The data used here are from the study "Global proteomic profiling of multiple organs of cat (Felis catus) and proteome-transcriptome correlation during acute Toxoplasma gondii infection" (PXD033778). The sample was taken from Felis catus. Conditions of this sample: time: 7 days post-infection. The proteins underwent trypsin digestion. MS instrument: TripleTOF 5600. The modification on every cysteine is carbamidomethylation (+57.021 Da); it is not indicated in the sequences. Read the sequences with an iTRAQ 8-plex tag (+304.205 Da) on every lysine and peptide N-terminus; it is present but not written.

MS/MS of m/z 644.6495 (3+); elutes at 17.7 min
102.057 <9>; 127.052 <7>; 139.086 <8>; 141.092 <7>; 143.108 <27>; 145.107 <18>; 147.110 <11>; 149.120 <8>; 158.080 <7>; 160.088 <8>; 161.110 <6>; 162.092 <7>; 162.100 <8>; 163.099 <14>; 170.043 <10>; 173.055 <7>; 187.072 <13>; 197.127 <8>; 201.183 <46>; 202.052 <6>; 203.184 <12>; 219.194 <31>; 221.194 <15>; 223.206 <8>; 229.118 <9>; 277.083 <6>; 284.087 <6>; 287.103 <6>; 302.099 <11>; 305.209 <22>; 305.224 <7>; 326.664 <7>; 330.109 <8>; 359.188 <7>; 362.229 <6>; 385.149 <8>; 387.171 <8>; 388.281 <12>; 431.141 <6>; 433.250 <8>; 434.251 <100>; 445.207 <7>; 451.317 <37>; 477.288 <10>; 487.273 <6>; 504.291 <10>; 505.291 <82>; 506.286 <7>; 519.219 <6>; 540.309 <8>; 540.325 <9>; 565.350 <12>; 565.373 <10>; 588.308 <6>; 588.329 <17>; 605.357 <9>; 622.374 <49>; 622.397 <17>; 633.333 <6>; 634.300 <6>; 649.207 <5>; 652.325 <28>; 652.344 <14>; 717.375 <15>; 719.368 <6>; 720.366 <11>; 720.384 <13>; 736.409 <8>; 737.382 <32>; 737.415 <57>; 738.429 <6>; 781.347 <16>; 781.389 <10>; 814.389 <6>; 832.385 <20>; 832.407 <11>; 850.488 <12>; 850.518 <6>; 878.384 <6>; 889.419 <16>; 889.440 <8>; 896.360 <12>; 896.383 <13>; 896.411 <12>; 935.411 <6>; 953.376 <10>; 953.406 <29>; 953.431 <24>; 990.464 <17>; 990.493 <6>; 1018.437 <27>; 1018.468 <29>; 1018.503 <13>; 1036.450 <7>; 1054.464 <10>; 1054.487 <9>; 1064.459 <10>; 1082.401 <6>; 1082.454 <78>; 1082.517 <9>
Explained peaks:
y1	451.317
y2	565.350
y3	622.374
y4	737.415
y5	850.488
b1	434.251
b2	505.291
b3	652.325
b5	896.411
b6	953.431
b7	1082.454
y3-NH3	605.357
y4-NH3	720.384
b2-H2O	487.273
b3-CH4SO	588.329
b5-H2O	878.384
b6-CH4SO	889.419
b6-H2O	935.411
b7-H2O	1064.459
a2	477.288
a7	1054.464
internal EDG-H2O	284.087
internal EDG	302.099
internal EDGE	431.141
intact tag	305.209
Best candidate: EAM[Oxidation]EDGEIDGNK (very high)
Mods: oxidation on M3
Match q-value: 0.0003
Source protein: Nucleolin (NCL, A0ABI7ZIZ4)
Protein's organism: Felis catus